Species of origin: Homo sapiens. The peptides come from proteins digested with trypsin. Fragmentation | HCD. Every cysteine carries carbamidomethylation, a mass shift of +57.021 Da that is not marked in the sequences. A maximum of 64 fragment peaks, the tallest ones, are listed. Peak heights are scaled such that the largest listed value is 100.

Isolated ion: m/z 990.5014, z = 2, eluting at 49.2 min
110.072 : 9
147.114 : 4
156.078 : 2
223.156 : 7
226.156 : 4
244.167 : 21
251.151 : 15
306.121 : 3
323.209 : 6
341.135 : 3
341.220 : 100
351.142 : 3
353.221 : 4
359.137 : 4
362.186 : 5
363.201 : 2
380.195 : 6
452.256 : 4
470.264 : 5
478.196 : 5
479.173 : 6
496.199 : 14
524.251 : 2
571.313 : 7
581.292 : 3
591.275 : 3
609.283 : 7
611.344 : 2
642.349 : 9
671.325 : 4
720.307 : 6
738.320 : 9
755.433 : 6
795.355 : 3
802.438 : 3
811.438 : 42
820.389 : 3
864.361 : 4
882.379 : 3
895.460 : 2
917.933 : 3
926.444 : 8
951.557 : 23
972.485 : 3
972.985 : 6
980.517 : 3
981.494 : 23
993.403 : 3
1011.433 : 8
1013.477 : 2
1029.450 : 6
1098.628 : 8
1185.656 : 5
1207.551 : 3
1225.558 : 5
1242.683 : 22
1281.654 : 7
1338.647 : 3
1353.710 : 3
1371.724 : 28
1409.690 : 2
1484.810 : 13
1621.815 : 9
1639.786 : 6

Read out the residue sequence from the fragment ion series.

The precursor appears at m/z 990.5014 with charge 2+; its neutral mass is 1978.988 Da.

y series, read from the C-terminus, starting from water plus a proton (19.018):
y1 147.114: +128.096 = K
y2 244.167: +97.053 = P
y3 341.220: +97.053 = P
y4 470.264: +129.044 = E
y5 571.313: +101.049 = T
y6 642.349: +71.036 = A
y7 755.433: +113.084 = L/I
y9 951.557: +196.124 = possibly P + V (order not shown)
y10 1098.628: +147.071 = F
y11 1185.656: +87.028 = S
y12 1242.683: +57.027 = G
y13 1371.724: +129.041 = E
y14 1484.810: +113.086 = L/I
Taking the last y ion from MH+ leaves 495.19 = residues left unassigned

b ladder as read from the N-terminus, with a proton (1.007) as the base:
b? 359.137: +358.130 = residues left unassigned
b? 496.199: +137.062 = H
b? 609.283: +113.084 = L/I
b? 738.320: +129.037 = E
b? 882.379: +144.059 = possibly G + S (order not shown)
b? 1029.450: +147.071 = F
b? 1338.647: +309.197 = residues left unassigned
b? 1409.690: +71.043 = A
b? 1639.786: +230.096 = possibly E + T, or M + V (order not shown)
From the last b ion to the whole peptide (MH+, less water): 322.20 = residues left unassigned

The steps fix [358.130 Da]HLEGSF[196.124 Da]LATEPPK, where a mass stands for residues that they leave open. Each L may be isoleucine.

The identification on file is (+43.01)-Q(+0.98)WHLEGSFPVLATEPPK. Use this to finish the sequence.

(+43.01)-Q(+0.98)W weighs 358.128, for the gap of 358.130.
PV weighs 196.121, for the gap of 196.124.
Total: 1978.979 Da calculated, 1978.988 Da from the precursor.

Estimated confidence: very strong
Explained peaks: immonium H at 110.072 | y1+ at 147.114 | int HL-CO at 223.156 | y2-H2O+ at 226.156 | y2+ at 244.167 | int HL at 251.151 | y3-H2O+ at 323.209 | y3+ at 341.220 | b2+ at 359.137 | int HLE-H2O at 362.186 | int HLE at 380.195 | y4-H2O+ at 452.256 | y4+ at 470.264 | b3-NH3+ at 479.173 | b3+ at 496.199 | y5+ at 571.313 | b4-H2O+ at 591.275 | b4+ at 609.283 | int PVLATE at 611.344 | y6+ at 642.349 | b5-H2O+ at 720.307 | b5+ at 738.320 | y7+ at 755.433 | y15-H2O++ at 802.438 | y15++ at 811.438 | b14++ at 820.389 | b7-H2O+ at 864.361 | b7+ at 882.379 | y9+ at 951.557 | prec-H2O++ at 981.494 | b8-H2O+ at 1011.433 | b8+ at 1029.450 | y10+ at 1098.628 | y11+ at 1185.656 | b10-H2O+ at 1207.551 | y12+ at 1242.683 | b11+ at 1338.647 | y13-H2O+ at 1353.710 | y13+ at 1371.724 | b12+ at 1409.690 | y14+ at 1484.810 | b14+ at 1639.786